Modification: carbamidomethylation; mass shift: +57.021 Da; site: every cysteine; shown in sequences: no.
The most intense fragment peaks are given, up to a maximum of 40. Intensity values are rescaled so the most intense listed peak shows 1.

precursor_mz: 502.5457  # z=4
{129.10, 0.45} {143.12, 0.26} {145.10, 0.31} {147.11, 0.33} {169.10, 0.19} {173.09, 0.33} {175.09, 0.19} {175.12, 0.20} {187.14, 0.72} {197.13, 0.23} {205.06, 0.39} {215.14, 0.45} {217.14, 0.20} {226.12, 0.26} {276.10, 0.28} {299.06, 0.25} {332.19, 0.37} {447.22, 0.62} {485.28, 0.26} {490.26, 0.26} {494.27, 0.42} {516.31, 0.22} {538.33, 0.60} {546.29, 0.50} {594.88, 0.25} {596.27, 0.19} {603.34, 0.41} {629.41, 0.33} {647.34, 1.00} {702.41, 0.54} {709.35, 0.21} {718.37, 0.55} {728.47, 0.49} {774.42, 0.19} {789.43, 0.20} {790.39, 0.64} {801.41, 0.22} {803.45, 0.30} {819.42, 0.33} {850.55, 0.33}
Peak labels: y1-H2O at 129.10 | a2 at 143.12 | y1 at 147.11 | int(PAG) at 226.12 | y3 at 332.19 | y4 at 447.22 | b11^2 at 538.33 | y5 at 546.29 | b12^2 at 594.88 | y6 at 647.34 | y7 at 718.37 | y8-H2O at 801.41 | y8 at 819.42 | b8 at 850.55
Top hit: IGKKPVQVPAGITATVDGQK
P(correct): 0.90
Mods: none | Formula: C89H155N25O27 | Calculated mass: 2006.1524 Da | Share of listed intensity explained: 42% | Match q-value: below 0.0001 | Order not fixed by the main ion series: I1-V8, P9-G11, G18-Q19

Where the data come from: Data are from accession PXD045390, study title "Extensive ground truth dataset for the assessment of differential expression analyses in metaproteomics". The protease used was trypsin. The fragmentation method was HCD, and the measurements were made on Orbitrap Exploris 480.